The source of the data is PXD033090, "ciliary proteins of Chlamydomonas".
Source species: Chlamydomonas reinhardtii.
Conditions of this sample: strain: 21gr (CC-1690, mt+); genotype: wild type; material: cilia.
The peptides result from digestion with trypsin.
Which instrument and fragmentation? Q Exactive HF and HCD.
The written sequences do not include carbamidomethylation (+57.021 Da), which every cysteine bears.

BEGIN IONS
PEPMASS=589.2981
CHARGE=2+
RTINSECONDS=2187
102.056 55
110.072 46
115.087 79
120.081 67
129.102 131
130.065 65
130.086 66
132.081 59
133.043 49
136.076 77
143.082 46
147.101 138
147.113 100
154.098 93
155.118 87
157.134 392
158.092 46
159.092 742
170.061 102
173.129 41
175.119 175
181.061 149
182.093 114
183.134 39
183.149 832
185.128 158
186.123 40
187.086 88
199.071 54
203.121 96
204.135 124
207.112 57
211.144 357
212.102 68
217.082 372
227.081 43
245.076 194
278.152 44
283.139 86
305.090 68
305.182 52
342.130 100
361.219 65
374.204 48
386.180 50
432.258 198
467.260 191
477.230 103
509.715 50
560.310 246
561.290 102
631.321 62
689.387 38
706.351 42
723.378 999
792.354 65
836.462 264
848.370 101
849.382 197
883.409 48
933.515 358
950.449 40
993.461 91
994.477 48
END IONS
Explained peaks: y1 = 175.12, y3 = 361.22, y4 = 432.26, y5 = 560.31, y6 = 723.38, y7 = 836.46, y8 = 933.52, y8(2+) = 467.26, b2 = 245.08, b3 = 342.13, y1-17 = 158.09, y6-17 = 706.35, a2 = 217.08, imm(E) = 102.06, imm(Y) = 136.08
Call: DEPIYQASVR (prob. 0.99)
Modified residues: none; Theoretical neutral mass: 1176.5775 Da; Mass error: +3.5 ppm; Backbone bonds with an ion: 7 of 9; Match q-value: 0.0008; Order taken from the database: D1-E2, S8-V9